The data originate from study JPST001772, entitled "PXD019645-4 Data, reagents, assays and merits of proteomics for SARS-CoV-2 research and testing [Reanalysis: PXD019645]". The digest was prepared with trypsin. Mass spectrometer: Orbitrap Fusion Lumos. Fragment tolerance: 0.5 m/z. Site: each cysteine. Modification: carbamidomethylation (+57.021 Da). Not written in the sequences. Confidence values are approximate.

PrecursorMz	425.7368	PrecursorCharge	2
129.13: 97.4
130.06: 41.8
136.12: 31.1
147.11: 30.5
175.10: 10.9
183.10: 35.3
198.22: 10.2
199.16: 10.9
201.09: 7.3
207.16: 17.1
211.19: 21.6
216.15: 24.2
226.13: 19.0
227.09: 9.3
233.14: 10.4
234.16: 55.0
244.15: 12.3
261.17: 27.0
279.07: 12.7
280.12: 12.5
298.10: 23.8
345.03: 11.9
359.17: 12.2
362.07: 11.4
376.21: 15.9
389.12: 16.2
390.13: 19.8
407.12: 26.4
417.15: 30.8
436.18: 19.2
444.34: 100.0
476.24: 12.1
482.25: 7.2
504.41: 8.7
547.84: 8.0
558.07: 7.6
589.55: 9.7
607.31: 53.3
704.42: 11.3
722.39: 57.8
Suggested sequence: KDYPLSK (0.99)
Mods: none | Calculated mass: 849.4596 Da | Bond coverage: 5 of 6 | Precursor neutral mass: 849.459 Da | Order taken from the database: P4-L5
Ion assignments: y4 at 444.34, y1-H2O at 129.13, y6 at 722.39, y2 at 234.16, y5 at 607.31, Imm-Y at 136.12, prec-H2O^2 at 417.15, y1 at 147.11, b3 at 407.12, a2 or y2-H2O at 216.15, b3-NH3 at 390.13, b2-H2O at 226.13, b3-H2O at 389.12, b2 at 244.15, a4 at 476.24, b6 at 704.42